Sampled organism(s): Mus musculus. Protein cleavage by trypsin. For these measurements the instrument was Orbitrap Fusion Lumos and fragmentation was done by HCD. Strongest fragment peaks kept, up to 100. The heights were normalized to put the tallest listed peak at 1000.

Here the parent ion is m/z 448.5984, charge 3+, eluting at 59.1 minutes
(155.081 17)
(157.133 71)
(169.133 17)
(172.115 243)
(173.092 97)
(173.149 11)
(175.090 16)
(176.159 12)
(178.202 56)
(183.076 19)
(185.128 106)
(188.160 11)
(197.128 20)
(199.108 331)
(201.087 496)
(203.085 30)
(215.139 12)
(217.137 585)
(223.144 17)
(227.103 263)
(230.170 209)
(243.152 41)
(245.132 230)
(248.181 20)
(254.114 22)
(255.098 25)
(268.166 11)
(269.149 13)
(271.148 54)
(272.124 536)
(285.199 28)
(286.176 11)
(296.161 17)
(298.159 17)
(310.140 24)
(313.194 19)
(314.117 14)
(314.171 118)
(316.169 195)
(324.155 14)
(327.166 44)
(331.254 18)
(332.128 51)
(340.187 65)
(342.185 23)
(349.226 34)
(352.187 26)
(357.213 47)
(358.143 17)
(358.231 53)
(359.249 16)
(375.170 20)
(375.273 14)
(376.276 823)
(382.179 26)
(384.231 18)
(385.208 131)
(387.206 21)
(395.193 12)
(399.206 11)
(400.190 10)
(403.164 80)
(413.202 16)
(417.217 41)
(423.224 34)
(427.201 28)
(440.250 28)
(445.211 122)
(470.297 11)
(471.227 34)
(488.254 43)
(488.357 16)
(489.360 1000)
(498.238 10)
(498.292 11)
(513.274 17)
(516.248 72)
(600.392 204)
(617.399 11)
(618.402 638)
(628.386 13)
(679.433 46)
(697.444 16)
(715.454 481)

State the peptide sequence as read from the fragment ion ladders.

A neutral mass of 1342.773 Da follows from the precursor at m/z 448.5984 with charge 3+.

We read the y series from the C-terminus, starting from water plus a proton (19.018):
y1 376.276: +357.258 = K(+229.16)
y2 489.360: +113.084 = L/I
y3 618.402: +129.042 = E
y4 715.454: +97.052 = P
Intact peptide (MH+) less the final y ion: 628.33 = unidentified residues

From the N-terminus, the b series, with one proton (1.007) as its origin:
b2 245.132: +244.125 = tentatively F + P, or L/I + M, order unknown
b3 316.169: +71.037 = A
b4 445.211: +129.042 = E
b5 516.248: +71.037 = A

From b 516.248, y 715.454 and the neutral mass: 113.09 = L/I

Combined: {244.125}AEALPELK[TMT6plex]. These steps give only the mass of each gap. I and L are not distinguished.

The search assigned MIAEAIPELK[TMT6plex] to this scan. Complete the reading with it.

MI accounts for the 244.125 gap (calc. 244.125).
Peptide mass: 1342.773 Da (calculated).

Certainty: 99%
Explained peaks: 489.360: y2 | 376.276: y1 | 618.402: y3 | 217.137: a2 | 272.124: int. AEA | 201.087: int. AE | 715.454: y4 | 199.108: int. PE-CO | 227.103: int. PE | 245.132: b2 | 230.170: cleaved tag | 600.392: y3-H2O | 316.169: b3 | 385.208: int. IAEA | 445.211: b4 | 314.171: int. IAE | 185.128: int. IA | 173.092: int. AE-CO | 516.248: b5 | 157.133: int. IA-CO | 340.187: int. IPE | 358.231: y4(2+) | 488.254: a5 | 417.217: a4 | 349.226: y4-H2O(2+) | 427.201: b4-H2O | 254.114: int. AEA-H2O | 183.076: int. AE-H2O | 298.159: b3-H2O | 296.161: int. IAE-H2O | 359.249: y1-NH3 | 697.444: y4-H2O | 498.238: b5-H2O